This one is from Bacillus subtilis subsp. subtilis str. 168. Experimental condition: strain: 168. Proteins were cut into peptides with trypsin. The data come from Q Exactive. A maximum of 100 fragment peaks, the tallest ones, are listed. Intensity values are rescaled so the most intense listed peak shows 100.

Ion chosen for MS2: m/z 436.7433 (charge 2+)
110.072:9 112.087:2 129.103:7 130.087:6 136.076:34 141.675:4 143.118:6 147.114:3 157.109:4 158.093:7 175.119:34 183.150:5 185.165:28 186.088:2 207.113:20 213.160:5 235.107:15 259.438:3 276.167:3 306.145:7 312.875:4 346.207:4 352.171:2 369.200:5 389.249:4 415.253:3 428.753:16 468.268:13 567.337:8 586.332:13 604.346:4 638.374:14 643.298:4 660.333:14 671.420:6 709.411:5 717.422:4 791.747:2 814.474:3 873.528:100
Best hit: YAAVVHGR
Reliability: 90%
Monoisotopic mass: 871.4664 Da | Neutral mass: 871.472 Da
Interpreted peaks:
110.072	immonium H
112.087	immonium R-NH3
136.076	immonium Y
157.109	y1-H2O
158.093	y1-NH3
175.119	y1
207.113	a2
235.107	b2
306.145	b3
352.171	y3-NH3
369.200	y3
468.268	y4
567.337	y5
638.374	y6
709.411	y7